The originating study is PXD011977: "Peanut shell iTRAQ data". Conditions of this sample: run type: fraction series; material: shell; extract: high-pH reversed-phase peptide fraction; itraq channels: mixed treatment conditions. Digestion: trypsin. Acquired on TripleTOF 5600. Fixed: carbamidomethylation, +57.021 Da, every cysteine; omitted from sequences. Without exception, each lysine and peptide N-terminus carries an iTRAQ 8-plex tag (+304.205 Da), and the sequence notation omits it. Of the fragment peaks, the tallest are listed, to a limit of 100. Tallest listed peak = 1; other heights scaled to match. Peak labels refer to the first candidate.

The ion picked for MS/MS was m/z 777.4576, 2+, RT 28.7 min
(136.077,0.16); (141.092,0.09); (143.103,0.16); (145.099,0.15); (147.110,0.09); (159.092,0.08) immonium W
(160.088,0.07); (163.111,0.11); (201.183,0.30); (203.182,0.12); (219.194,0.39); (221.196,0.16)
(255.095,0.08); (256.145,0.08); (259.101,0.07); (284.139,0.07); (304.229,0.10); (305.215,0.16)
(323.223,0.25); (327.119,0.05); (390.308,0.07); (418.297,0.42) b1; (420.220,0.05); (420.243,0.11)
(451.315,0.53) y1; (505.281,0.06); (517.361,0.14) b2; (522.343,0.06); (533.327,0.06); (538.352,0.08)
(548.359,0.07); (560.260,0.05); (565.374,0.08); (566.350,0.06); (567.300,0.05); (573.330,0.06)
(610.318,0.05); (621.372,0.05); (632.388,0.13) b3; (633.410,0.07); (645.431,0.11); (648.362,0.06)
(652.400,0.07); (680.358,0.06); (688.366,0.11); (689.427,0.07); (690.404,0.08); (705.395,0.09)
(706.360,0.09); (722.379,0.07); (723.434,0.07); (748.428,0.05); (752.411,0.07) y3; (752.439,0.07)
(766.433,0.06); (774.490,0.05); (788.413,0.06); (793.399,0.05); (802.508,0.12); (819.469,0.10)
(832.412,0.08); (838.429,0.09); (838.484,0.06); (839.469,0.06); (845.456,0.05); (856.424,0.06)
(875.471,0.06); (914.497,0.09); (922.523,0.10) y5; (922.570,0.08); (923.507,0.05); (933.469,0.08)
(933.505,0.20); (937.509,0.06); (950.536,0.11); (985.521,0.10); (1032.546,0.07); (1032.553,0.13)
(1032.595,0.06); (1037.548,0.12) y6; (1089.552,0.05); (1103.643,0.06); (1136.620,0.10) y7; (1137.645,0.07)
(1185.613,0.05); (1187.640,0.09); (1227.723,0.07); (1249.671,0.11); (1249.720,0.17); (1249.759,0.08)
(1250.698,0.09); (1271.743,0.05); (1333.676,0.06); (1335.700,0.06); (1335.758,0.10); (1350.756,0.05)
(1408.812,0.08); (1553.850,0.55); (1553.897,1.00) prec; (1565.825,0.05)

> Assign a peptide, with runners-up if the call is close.
* LVDGIWDK: 99%